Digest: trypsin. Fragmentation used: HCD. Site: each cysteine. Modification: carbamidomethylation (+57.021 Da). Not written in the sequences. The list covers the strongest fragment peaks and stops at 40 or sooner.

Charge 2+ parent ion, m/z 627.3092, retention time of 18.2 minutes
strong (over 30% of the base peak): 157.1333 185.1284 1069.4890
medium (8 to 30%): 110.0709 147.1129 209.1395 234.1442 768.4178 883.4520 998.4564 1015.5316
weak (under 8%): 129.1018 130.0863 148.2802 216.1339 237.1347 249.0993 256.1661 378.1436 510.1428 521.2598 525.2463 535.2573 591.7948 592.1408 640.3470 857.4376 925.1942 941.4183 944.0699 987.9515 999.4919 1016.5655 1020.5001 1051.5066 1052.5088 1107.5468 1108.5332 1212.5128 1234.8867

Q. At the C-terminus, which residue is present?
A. That is lysine (K).

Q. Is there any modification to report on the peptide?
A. No, none to report.

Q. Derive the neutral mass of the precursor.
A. A neutral mass of 1252.604 Da follows from (m/z − 1.00728) × 2.

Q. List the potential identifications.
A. AIADDQRSYSK (prob. 99%)

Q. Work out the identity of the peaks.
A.
- a2, 157.1333
- y9, 1069.4890
- b2, 185.1284
- y8, 998.4564
- y2, 234.1442
- y1, 147.1129
- y9^2, 535.2573
- y1-H2O, 129.1018
- y10^2, 591.7948
- y1-NH3, 130.0863
- y2-H2O, 216.1339
- y5, 640.3470
- b3, 256.1661

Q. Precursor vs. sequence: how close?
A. The expected m/z is 627.3097, making the error -0.7 ppm.